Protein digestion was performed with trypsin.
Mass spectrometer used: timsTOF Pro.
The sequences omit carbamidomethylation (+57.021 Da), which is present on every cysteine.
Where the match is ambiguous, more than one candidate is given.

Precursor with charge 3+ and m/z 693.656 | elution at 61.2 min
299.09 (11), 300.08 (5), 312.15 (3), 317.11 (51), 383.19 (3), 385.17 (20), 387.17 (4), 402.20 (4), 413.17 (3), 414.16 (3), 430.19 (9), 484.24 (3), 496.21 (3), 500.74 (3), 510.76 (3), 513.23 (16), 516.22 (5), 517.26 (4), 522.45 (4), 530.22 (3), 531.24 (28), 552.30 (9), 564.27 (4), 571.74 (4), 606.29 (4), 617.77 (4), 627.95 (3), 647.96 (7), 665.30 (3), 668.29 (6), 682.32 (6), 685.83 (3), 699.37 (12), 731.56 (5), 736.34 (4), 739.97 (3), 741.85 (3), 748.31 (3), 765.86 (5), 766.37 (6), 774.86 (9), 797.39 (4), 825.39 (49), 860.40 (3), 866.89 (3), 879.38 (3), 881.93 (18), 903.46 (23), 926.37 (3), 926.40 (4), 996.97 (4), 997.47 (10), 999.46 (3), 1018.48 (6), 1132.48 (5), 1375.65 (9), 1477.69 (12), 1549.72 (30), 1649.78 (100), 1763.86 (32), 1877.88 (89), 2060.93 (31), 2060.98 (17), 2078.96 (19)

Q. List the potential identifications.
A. SNDLTATKDDN(deam)GFFYIEK (0.98)

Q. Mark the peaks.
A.
299.09  b3-H2O
300.08  b3-NH3
317.11  b3
402.20  a4
413.17  b4-NH3
430.19  b4
500.74  y8-H2O++
513.23  b5-H2O
531.24  b5
552.30  y4
699.37  y5
765.86  y13-H2O++
766.37  y13-H2O++ isotope
774.86  y13++
825.39  y14++
881.93  y15++
903.46  y7
1018.48  y8
1477.69  y12
1649.78  y14
1877.88  y16
2078.96  parent

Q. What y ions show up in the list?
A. y4, y5, y7, y8, y12, y13, y14, y15 and y16.

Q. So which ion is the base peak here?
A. m/z 1649.78 = y14; the last 14 residues (TATKDDNGFFYIEK), charge 1+.

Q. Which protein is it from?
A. GspD-like type II secretion system secretin protein (Fjoh_0618, A5FMB4), residues 194 to 211.

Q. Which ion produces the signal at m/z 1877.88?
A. It is y16 at m/z 1877.88: the last 16 residues (DLTATKDDNGFFYIEK), charge 1+.